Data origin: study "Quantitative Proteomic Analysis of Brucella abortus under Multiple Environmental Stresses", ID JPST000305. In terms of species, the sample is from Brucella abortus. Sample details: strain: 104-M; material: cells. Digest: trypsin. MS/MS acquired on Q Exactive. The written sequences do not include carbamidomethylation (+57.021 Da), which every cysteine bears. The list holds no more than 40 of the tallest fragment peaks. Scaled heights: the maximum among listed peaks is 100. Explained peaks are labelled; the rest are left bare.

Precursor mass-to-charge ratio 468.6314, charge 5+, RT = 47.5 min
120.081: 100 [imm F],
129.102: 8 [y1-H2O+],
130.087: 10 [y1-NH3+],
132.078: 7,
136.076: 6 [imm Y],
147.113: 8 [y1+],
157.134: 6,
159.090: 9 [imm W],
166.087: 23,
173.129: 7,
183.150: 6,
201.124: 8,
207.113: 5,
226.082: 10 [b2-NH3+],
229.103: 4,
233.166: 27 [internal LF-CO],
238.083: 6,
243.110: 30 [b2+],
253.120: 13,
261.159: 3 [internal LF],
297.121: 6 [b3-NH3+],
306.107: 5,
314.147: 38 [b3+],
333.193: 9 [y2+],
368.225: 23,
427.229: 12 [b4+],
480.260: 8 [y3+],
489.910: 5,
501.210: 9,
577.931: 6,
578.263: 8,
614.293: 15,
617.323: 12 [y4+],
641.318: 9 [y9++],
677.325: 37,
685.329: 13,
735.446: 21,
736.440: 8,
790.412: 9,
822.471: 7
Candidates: {"NQALFNNAGQHYNHIHFWK": 0.90}
PTMs: none
Error: +2.6 ppm
Protein match: Superoxide dismutase (BruAb1_0588, Q57EG8)
Protein's organism: Brucella abortus
Neutral mass: 2338.121 Da
Order taken from the database: N1-Q2, F5-Q10, H11-I15